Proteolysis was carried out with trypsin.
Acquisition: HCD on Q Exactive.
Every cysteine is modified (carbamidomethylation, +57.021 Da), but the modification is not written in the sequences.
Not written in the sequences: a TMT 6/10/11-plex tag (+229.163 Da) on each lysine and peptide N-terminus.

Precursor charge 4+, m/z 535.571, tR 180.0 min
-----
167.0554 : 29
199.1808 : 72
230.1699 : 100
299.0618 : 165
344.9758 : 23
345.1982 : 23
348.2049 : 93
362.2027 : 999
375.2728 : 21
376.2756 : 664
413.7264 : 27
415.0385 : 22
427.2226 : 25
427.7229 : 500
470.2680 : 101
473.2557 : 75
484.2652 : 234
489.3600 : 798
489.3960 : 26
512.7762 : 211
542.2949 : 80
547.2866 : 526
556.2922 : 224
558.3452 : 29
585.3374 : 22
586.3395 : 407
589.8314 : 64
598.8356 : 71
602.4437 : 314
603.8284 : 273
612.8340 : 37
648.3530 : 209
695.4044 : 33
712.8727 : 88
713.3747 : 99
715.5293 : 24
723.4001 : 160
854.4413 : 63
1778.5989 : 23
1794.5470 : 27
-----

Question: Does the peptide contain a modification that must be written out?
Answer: Nope.

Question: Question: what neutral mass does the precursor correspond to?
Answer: By the relation M = (m/z − 1.00728) × 4, M is 2138.255 Da.

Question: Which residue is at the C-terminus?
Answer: Residue: lysine (K).

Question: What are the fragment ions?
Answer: y1 +K 376.2756 | y2 +L 489.3600 | y3 +L 602.4437 | y4 +I 715.5293 | b1 +D 345.1982 | b3 +GA 473.2557 | b4 +L 586.3395 | b5 +H 723.4001 | b5^2+ 362.2027 | b6 +M 854.4413 | b6^2+ 427.7229 | b7^2+ +I 484.2652 | b8^2+ +G 512.7762 | b9^2+ +S 556.2922 | b10^2+ +L 612.8340 | b11^2+ +A 648.3530 | b12^2+ +E 712.8727 | b9-18^2+ 547.2866 | b10-18^2+ 603.8284 | a4 558.3452 | a5 695.4044 | whole tag 230.1699 | b12^2+ isotope 713.3747

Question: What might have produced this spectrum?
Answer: DGALHMIGSLAEILLK (prob. 99%)

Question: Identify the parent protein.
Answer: Importin-7 (IPO7, O95373), residues 430 to 445.